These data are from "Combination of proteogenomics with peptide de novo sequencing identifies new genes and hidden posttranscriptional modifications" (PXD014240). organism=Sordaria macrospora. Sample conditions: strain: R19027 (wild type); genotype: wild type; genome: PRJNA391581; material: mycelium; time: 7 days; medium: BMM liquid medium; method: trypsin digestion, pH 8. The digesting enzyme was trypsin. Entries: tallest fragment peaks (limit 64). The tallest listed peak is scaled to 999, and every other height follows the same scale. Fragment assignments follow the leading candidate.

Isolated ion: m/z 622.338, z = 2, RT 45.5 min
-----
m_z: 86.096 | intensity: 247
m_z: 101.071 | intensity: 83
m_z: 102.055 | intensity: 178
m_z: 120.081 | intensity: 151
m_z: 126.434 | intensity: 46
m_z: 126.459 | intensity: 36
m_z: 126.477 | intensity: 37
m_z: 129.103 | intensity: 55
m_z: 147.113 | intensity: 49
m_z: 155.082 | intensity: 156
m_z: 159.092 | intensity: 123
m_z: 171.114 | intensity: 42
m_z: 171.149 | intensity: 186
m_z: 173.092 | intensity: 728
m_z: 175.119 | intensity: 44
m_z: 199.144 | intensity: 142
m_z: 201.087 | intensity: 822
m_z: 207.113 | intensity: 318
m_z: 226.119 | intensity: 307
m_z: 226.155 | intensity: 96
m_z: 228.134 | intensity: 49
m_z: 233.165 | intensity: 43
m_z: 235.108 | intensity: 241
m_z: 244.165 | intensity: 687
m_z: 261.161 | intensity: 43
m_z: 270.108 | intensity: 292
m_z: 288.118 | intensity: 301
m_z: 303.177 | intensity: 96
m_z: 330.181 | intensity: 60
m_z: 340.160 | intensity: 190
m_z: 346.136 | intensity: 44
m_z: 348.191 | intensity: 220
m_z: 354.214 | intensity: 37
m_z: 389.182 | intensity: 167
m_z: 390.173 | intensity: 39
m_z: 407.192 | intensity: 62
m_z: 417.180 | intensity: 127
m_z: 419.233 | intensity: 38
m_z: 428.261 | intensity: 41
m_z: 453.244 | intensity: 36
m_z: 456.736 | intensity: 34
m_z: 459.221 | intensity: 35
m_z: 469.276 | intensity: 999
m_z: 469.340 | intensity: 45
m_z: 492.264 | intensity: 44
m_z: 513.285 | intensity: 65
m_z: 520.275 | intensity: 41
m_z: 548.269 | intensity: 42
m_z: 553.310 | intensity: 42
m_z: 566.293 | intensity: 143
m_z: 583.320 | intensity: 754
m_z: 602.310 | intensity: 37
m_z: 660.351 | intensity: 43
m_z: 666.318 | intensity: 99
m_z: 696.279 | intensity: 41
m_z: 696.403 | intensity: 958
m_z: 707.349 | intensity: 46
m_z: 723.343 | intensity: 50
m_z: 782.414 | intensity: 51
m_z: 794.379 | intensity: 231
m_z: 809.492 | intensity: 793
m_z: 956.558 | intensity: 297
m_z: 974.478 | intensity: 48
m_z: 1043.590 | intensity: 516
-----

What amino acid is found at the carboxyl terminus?
Lysine, written K.

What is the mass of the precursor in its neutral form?
1242.661 Da [(m/z − 1.00728) × 2].

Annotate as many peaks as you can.
m/z 86.096: immonium L/I
m/z 101.071: immonium Q
m/z 102.055: immonium E
m/z 120.081: immonium F
m/z 129.103: y1-H2O
m/z 147.113: y1
m/z 173.092: a2
m/z 201.087: b2
m/z 207.113: internal SF-CO
m/z 226.119: internal PQ
m/z 226.155: y2-H2O
m/z 228.134: internal LN
m/z 233.165: internal FL-CO
m/z 235.108: internal SF
m/z 244.165: y2
m/z 261.161: internal FL
m/z 270.108: b3-H2O
m/z 288.118: b3
m/z 330.181: internal SFL-H2O
m/z 340.160: internal NPQ
m/z 348.191: internal SFL
m/z 354.214: y3-H2O
m/z 417.180: b4-H2O
m/z 453.244: internal LNPQ
m/z 469.276: y4
m/z 520.275: a5
m/z 548.269: b5
m/z 566.293: y5-NH3
m/z 583.320: y5
m/z 696.403: y6
m/z 809.492: y7
m/z 956.558: y8
m/z 1043.590: y9

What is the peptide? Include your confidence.
AESFLLNPQPK
Probability: 0.99